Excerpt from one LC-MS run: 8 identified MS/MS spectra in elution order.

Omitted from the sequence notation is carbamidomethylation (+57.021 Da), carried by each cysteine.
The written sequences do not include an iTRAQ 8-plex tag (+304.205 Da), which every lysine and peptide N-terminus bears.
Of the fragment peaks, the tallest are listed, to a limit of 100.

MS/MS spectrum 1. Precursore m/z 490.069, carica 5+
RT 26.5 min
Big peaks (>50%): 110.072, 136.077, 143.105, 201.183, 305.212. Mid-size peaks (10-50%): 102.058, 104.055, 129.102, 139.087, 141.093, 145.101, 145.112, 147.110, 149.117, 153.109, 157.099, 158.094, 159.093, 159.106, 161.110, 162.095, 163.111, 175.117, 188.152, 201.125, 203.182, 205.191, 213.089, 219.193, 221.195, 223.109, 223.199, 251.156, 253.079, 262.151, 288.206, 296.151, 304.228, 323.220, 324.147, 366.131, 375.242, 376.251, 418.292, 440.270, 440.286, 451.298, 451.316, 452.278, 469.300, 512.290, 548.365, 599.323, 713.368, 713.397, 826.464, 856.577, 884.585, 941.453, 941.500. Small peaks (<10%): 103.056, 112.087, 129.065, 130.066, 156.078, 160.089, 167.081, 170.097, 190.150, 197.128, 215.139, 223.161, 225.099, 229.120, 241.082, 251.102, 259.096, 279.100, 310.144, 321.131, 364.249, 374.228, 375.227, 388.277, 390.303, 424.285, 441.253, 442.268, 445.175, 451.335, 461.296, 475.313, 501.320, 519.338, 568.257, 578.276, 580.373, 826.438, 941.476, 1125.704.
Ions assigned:
ion	m/z
y1	175.12
y2	262.15
y3	375.24
y4	512.29
y5	599.32
y6	713.37
y7	826.46
y8	941.48
b1	452.28
b2	884.59
y1-NH3	158.09
a1	424.29
a2	856.58
int(SYD)	366.13
H immonium	110.07
R-NH3 immonium	112.09
Y immonium	136.08
tag ion	305.21
Top candidate: FKLEESYDLNSHLSR, probability 0.99
Cleavages seen: 10 of 14
Protein: Serpin domain-containing protein (SERPINB1, A0ABI7ZJH1)
Protein positions: 352-366

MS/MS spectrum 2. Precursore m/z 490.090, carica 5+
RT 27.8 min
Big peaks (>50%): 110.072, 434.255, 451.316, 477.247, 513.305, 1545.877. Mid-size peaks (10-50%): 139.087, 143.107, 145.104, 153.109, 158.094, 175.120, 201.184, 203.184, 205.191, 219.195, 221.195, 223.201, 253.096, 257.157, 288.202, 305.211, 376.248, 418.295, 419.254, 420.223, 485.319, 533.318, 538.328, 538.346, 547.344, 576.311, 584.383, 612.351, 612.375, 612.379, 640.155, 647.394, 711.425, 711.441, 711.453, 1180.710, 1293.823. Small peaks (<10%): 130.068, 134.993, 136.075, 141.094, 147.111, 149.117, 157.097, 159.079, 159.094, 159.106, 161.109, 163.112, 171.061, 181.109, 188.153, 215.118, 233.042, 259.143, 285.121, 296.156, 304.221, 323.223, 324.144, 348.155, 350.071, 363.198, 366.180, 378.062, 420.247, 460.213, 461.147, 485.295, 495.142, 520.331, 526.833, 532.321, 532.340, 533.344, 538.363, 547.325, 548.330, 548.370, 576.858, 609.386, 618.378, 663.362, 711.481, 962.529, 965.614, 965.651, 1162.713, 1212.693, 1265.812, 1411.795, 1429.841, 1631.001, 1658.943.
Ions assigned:
ion	m/z
y1	175.12
y3	363.20
y4	420.22
y5	477.25
y6	576.31
b1	418.30
b2	533.32
b3	965.61
b4^2	526.83
b5	1180.71
b6	1293.82
b6^2	647.39
b8	1545.88
b9	1658.94
y1-NH3	158.09
y2-NH3	259.14
y5-NH3	460.21
b5-H2O	1162.71
H immonium	110.07
tag ion	305.21
Top candidate: LDKSQIHDIVLVGGSTR, probability 0.99
Cleavages seen: 13 of 16
Protein: Heat shock protein family A (Hsp70) member 8 (HSPA8, A0ABI7YYV4)
Protein positions: 335-351

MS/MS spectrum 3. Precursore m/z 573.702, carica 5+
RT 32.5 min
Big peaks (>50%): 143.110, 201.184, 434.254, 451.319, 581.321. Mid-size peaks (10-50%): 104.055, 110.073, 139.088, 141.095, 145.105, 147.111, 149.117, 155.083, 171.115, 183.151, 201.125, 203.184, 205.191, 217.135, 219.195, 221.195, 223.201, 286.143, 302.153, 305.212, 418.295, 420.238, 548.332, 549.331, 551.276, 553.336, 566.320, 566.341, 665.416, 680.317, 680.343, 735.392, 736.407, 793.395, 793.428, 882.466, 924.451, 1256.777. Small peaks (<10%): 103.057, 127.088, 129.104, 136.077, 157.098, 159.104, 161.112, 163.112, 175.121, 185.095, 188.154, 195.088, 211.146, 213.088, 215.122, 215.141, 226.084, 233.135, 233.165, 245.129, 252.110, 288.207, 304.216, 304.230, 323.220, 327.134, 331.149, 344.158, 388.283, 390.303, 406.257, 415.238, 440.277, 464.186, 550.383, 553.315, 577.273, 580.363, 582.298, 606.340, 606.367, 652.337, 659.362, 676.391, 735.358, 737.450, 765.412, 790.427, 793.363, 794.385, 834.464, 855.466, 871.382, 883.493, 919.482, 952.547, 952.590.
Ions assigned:
ion	m/z
y1	451.32
y2	550.38
y3	665.42
y5	883.49
b1	418.30
b2	549.33
b3	606.37
b5	834.46
a1	390.30
M immonium	104.06
H immonium	110.07
Y immonium	136.08
tag ion	305.21
Top candidate: IMGLDLPDGGHLTHGYMSDVK, probability 0.90
Cleavages seen: 8 of 20
Protein: Serine hydroxymethyltransferase (SHMT2, A0ABI7YGU1)
Protein positions: 489-509

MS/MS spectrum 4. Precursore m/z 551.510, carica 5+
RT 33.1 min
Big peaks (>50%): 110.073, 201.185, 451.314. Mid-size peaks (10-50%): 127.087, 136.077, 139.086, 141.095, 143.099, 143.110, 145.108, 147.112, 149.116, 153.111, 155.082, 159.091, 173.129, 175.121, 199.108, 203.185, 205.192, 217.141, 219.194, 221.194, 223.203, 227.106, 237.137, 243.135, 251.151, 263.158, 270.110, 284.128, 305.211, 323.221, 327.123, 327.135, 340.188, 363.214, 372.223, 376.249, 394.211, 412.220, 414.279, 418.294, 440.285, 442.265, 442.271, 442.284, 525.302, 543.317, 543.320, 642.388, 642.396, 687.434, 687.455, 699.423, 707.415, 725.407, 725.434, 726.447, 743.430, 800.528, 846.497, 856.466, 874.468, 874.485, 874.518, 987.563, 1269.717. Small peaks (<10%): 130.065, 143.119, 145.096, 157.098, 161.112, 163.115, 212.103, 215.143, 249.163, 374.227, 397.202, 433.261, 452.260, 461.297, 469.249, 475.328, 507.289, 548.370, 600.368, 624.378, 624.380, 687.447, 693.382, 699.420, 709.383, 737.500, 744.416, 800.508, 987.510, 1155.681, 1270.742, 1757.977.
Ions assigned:
ion	m/z
y1	451.31
y3	687.45
y4	800.53
y8	1270.74
b1	442.27
b2	543.32
b3	642.39
b4	743.43
b4^2	372.22
b5	874.47
b6	987.56
y7-H2O	1155.68
b2-H2O	525.30
b2-H2O^2	263.16
b3-H2O	624.38
b4-H2O	725.43
b4-H2O^2	363.21
b5-H2O	856.47
a1	414.28
int(PGD)	270.11
int(PEL)	340.19
H immonium	110.07
tag ion	305.21
Top candidate: HTVTMIPGDGIGPELMLHVK, probability 0.99
Cleavages seen: 10 of 19
Protein: Isocitrate dehydrogenase [NAD] subunit, mitochondrial (IDH3G, A0ABI7VT04)
Protein positions: 53-72

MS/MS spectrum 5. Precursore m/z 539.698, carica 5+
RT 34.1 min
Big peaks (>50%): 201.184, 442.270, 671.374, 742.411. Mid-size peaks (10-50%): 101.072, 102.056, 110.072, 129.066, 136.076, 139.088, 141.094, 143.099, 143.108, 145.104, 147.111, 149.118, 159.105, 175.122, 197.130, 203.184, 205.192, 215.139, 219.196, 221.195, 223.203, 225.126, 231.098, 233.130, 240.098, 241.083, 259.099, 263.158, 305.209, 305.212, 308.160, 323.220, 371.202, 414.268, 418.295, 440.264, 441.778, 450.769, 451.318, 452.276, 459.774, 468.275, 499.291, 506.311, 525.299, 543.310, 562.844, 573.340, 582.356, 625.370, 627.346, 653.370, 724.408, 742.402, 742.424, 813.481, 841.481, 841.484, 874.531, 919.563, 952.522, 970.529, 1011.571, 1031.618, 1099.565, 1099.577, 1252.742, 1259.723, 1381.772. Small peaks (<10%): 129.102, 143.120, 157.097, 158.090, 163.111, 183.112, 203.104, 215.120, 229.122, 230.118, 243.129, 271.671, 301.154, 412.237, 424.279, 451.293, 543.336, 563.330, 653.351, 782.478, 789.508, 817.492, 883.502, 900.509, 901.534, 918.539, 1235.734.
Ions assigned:
ion	m/z
y4^2	441.78
y5	1011.57
y6^2	562.84
y7	1252.74
y8	1381.77
b1	442.27
b2	543.31
b3	671.37
b4	742.41
b5	841.48
b6	970.53
b7	1099.57
y1-NH3	158.09
b2-H2O	525.30
b2-H2O^2	263.16
b3-H2O	653.37
b4-H2O	724.41
b5-H2O^2	412.24
b6-H2O	952.52
a1	414.27
Q immonium	101.07
E immonium	102.06
H immonium	110.07
tag ion	305.21
Top candidate: HTQAVEELTEQLEQFKR, probability 0.99
Cleavages seen: 12 of 16
Protein: Myosin heavy chain 11 (MYH11, A0ABI7XLU1)
Protein positions: 1208-1224

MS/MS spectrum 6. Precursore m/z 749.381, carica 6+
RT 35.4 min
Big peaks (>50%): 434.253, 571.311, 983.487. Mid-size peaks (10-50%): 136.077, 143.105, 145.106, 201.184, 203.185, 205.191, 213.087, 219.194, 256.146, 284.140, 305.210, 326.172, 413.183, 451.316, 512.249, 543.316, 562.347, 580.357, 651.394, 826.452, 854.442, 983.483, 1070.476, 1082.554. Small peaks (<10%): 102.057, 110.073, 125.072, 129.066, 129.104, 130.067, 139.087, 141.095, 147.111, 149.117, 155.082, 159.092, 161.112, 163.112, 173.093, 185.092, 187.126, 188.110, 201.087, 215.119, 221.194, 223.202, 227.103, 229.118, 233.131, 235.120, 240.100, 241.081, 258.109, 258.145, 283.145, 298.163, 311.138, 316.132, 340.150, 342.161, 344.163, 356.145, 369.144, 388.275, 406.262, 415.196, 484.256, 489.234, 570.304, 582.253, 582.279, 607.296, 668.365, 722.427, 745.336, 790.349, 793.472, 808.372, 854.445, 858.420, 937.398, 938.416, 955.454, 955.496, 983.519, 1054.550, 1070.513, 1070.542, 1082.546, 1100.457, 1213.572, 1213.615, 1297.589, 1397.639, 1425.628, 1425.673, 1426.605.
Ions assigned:
ion	m/z
y1	451.32
y2	580.36
y3	651.39
y4	722.43
y5	793.47
b1	434.25
b2	571.31
b3	668.37
b4	854.45
b5	983.49
b6	1082.55
b7^2	607.30
b9	1425.67
y2-H2O	562.35
y12-NH3^2	983.52
a1	406.26
a2	543.32
a4	826.45
a5	955.50
int(AE-CO)	173.09
int(PD-CO)	185.09
int(AE)	201.09
int(PD)	213.09
int(PE)	227.10
int(EV)	229.12
int(HP)	235.12
int(PW-CO)	256.15
int(EQ)	258.11
int(YF-CO)	283.15
int(PW)	284.14
int(YF)	311.14
int(PDL)	326.17
int(PEE)	356.15
int(PWE)	413.18
int(WEV)	415.20
int(PDLY)	489.23
int(PWEV)	512.25
H immonium	110.07
Y immonium	136.08
W immonium	159.09
tag ion	305.21
Top candidate: EHPWEVMPDLYFYRDPEEIEKEEQAAAEK, probability 0.90
Cleavages seen: 13 of 28
Protein: Small ribosomal subunit protein uS2 (RPSA, A0ABI7WWY9)
Protein positions: 192-220

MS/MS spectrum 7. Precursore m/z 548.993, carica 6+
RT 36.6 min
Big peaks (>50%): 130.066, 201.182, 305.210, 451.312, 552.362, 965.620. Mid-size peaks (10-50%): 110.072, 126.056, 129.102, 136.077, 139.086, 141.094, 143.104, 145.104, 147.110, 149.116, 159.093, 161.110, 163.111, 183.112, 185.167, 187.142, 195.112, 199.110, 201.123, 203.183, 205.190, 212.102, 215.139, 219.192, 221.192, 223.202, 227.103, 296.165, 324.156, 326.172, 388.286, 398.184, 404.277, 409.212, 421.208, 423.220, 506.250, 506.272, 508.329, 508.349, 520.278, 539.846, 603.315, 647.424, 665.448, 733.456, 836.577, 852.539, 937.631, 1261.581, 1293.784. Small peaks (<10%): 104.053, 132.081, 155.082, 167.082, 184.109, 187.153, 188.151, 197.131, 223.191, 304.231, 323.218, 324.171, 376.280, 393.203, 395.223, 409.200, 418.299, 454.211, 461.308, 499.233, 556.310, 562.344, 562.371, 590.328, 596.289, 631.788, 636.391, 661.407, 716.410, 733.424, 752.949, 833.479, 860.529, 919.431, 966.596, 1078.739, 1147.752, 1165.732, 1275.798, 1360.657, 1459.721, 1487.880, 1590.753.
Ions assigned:
ion	m/z
y1	451.31
y2	552.36
y3	665.45
b1	404.28
b2	836.58
b3	965.62
b4^2	539.85
b5	1165.73
b6	1293.78
b8^2	752.95
y3-H2O	647.42
b6-H2O	1275.80
b8-NH3	1487.88
a1	376.28
a3	937.63
int(PPE)	324.16
int(PEV)	326.17
int(PPPE)	421.21
int(PPEV)	423.22
W immonium	159.09
tag ion	305.21
Top candidate: VKEISQPNWTPPPEVTLVLTK, probability 0.90
Cleavages seen: 10 of 20
Protein: Protein disulfide-isomerase (PDIA4, A0ABI8A4T8)
Protein positions: 314-334

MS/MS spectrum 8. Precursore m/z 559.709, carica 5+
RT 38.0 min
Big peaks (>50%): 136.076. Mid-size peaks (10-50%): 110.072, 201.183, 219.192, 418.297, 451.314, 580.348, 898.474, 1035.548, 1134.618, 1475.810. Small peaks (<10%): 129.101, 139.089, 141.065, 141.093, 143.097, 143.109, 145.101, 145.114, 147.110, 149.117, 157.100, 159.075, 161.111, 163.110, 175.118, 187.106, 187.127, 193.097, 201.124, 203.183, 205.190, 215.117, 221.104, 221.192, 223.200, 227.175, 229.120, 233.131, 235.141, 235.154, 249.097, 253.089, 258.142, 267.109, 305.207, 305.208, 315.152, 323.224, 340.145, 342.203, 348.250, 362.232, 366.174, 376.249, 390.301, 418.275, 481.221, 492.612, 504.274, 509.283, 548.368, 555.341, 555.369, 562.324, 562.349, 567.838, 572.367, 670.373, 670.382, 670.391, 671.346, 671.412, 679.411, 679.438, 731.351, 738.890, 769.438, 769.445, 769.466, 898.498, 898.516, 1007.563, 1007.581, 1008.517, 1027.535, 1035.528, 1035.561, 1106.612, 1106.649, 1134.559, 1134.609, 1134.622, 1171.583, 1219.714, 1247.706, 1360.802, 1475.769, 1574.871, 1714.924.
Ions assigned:
ion	m/z
y1	451.31
y3	679.44
b1	418.30
b3	670.38
b4	769.45
b5	898.50
b6	1035.55
b7	1134.62
b8	1247.71
b9	1360.80
b10	1475.81
b10^3	492.61
b11	1574.87
y2-H2O	562.35
b6-H2O^2	509.28
b13-H2O	1714.92
a1	390.30
a6	1007.56
a8	1219.71
int(GT-H2O)	141.07
int(GT)	159.08
int(VE-CO)	201.12
int(LI)	227.18
int(VE)	229.12
int(EH-H2O)	249.10
int(EH)	267.11
int(LID)	342.20
H immonium	110.07
Y immonium	136.08
Top candidate: LHDVEHVLIDVGTGYYVEK, probability 0.99
Cleavages seen: 12 of 18
Protein: Prefoldin subunit 5 (PFDN5, A0ABI7ZA29)
Protein positions: 31-49

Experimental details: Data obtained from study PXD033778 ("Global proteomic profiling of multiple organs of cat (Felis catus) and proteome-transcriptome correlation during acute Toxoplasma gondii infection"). Origin (species): Felis catus. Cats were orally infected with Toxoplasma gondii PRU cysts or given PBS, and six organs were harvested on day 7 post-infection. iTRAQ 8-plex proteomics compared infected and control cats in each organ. Conditions of this sample: time: 7 days post-infection. Cleavage enzyme: trypsin. The mass spectrometer was TripleTOF 5600.